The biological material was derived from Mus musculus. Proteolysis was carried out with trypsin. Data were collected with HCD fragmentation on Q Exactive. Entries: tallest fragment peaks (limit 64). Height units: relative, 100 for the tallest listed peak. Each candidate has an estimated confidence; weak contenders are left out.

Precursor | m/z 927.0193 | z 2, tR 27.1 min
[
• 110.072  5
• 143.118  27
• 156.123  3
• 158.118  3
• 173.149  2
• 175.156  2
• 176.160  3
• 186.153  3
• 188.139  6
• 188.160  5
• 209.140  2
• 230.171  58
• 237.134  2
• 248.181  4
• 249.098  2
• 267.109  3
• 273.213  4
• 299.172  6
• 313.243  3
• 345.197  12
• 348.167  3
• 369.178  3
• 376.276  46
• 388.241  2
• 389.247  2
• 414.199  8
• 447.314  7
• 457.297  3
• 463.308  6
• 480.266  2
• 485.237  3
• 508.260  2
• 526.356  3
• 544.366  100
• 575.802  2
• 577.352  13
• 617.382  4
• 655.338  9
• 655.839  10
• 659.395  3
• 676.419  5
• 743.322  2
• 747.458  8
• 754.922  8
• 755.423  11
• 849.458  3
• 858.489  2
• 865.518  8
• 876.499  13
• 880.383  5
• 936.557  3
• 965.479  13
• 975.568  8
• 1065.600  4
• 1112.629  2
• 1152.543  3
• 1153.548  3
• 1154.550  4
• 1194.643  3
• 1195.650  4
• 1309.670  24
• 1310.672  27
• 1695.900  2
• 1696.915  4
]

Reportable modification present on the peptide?
Yes, it is modified: a TMT 6/10/11-plex tag on the N-terminus, a TMT 6/10/11-plex tag on K3 and a TMT 6/10/11-plex tag on K10.

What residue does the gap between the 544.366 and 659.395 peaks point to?
Between the peaks lies a gap of 115.029, matching aspartate (D), for which the residue mass is 115.027.

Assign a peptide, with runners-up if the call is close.
(tmt)-DYK(tmt)AEEDPAK(tmt)
Chance of being right: 99%

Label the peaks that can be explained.
230.171 → whole tag
345.197 → b1
376.276 → y1
447.314 → y2
480.266 → a2
508.260 → b2
526.356 → y3-H2O
544.366 → y3
655.338 → b7++
655.839 → b7++ 13C
659.395 → y4
754.922 → y9++
755.423 → y9++ 13C
865.518 → b3
936.557 → b4
1065.600 → b5
1194.643 → b6
1195.650 → b6 13C
1309.670 → b7
1310.672 → b7 13C